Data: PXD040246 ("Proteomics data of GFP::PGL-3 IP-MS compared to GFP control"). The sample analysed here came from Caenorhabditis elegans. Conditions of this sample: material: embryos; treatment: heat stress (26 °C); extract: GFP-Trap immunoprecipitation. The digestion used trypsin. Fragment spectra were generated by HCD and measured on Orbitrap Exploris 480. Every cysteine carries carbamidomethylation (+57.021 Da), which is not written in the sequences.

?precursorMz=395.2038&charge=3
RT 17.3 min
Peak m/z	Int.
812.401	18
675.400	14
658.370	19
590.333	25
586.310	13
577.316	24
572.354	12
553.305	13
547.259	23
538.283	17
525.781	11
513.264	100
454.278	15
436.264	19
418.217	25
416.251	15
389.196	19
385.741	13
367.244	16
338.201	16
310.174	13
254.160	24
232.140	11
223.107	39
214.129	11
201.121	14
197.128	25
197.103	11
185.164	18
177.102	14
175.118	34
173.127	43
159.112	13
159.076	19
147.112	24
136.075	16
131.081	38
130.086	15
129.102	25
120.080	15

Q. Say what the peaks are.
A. 175.118 is y1; 232.140 is y2; 418.217 is y3; 547.259 is y4; 812.401 is y7; 513.264 is y9++; 159.076 is b2; 214.129 is y2-H2O; 131.081 is a2; 389.196 is precursor-H2O+++

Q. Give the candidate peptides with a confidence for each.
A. {"GTGRPPAEWGR": "99%"}

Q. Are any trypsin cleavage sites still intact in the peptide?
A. None.

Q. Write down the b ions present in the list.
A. b2.

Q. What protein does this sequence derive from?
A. Troponin T (mup-2, Q27371), residues 334 to 344.